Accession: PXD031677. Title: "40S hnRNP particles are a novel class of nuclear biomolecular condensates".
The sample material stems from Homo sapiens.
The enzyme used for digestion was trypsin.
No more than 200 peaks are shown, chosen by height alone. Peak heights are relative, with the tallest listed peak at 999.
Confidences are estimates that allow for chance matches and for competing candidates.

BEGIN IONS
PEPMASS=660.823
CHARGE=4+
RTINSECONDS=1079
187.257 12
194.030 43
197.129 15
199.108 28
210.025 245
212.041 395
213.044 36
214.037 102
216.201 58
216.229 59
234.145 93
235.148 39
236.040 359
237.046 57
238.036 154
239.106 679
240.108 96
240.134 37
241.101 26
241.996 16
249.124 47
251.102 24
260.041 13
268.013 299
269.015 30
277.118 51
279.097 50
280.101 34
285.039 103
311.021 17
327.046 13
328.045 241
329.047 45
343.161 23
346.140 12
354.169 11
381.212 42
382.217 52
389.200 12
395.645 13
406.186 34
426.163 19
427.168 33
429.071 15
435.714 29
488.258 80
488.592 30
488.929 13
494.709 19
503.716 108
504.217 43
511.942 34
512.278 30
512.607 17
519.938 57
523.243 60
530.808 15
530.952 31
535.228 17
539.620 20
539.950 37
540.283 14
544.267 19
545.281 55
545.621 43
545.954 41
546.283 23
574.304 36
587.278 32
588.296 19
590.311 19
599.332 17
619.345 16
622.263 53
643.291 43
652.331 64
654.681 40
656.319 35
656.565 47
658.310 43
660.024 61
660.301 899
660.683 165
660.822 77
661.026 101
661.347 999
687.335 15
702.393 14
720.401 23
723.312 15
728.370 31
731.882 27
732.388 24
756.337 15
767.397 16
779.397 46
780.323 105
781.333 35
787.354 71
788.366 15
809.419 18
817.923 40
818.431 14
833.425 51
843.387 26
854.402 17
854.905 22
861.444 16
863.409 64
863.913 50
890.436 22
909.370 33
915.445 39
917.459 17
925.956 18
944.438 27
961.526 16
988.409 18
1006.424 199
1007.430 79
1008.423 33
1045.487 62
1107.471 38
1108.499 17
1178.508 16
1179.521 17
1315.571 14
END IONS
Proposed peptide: KENSGAAEKPVTIHATPEGTSEAC(cam)R (0.99)
Molecular formula: C108H178N34O41S
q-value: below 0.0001
Protein match: Insulin-like growth factor 2 mRNA-binding protein 2 (IGF2BP2, Q9Y6M1)
Protein positions: 232-256
Species: Homo sapiens
Marked peaks:
y3 406.186
y4 535.228
y5 622.263
y6 723.312
y7 780.323
y8 909.370
y9 1006.424
y9++ 503.716
y10 1107.471
y11 1178.508
y12 1315.571
y16++ 863.409
b6 587.278
b7 658.310
b8 787.354
b9 915.445
b14++ 731.882
b14+++ 488.258
b15++ 767.397
b15+++ 511.942
b16++ 817.923
y9-H2O 988.409
y9-H2O++ 494.709
y14-H2O++ 756.337
y16-H2O++ 854.402
y16-NH3++ 854.905
b2-H2O 240.134
b16-NH3++ 809.419
prec-H2O++++ 656.319
prec-NH3++++ 656.565
prec++++ 660.822
b14+++ 13C 488.592
b14+++ 13C2 488.929
y9++ 13C 504.217
b15+++ 13C 512.278
b14++ 13C 732.388
b16++ 13C 818.431
y16++ 13C 863.913
y9 13C 1007.430